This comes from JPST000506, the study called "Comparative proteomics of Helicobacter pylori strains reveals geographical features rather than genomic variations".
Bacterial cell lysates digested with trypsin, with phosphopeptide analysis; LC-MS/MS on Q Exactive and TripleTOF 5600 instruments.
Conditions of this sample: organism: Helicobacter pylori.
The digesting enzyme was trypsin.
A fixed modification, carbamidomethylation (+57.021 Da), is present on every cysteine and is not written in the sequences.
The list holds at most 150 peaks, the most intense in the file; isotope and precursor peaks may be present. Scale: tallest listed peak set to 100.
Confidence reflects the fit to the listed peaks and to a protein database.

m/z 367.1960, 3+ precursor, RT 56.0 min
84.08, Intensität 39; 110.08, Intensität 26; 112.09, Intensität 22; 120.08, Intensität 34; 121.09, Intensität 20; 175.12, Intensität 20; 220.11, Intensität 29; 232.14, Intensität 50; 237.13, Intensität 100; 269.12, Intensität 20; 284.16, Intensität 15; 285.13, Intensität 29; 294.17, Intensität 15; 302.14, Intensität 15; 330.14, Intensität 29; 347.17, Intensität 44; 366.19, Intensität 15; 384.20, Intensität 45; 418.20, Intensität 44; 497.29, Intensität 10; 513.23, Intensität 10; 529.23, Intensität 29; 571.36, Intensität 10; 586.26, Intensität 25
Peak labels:
y1: 175.12
y2: 232.14
b2: 237.13
int(HF): 285.13
y6^2+: 302.14
y3-17: 330.14
y3: 347.17
b3: 384.20
y4: 418.20
b4: 497.29
y5-17: 529.23
y6-17: 586.26
Suggested sequence: VHFLGQAN[+0.9840]GR
Probability correct: 0.99
PTMs: deamidation on N8
Formula: C48H74N16O14
Intensity explained: 63%
Precursor neutral mass: 1098.566 Da
Residues whose order the peaks leave open: V1-H2, G5-Q6